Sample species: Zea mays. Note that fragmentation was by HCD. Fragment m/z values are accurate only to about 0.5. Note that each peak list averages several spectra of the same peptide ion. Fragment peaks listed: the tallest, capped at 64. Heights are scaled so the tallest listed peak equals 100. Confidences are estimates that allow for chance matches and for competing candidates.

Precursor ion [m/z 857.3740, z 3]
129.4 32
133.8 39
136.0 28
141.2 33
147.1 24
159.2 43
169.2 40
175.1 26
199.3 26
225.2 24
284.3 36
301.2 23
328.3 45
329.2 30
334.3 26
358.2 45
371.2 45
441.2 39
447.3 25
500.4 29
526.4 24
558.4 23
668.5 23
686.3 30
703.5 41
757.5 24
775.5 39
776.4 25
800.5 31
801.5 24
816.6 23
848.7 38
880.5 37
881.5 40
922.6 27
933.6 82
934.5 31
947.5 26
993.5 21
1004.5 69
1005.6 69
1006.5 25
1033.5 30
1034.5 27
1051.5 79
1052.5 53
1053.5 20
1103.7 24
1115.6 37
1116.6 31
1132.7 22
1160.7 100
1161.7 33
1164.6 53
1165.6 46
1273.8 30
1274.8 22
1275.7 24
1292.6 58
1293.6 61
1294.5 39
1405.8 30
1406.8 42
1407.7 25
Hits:
1. PAC[Carbamidomethyl]SGTGSGFEILC[Carbamidomethyl]Q[Deamidated]GFNWESHK | 65%
2. PAC[Carbamidomethyl]SGTGSGFEILC[Carbamidomethyl]QGFN[Deamidated]WESHK | 30%
The site of the modification is ambiguous.
Annotated peaks (top candidate): a2 141.2, y1 147.1, W immonium 159.2, b2 169.2, y2 284.3, a3 301.2, y3 371.2, y4 500.4, b11^2+ 526.4, y5-H2O 668.5, y5 686.3, y6 800.5, y7 947.5, y8 1004.5, b11 1051.5, b11 isotope 1052.5, b12 1164.6, b12 isotope 1165.6, y10-H2O 1275.7, y10 1293.6, y10 isotope 1294.5, y11 1406.8, y11 isotope 1407.7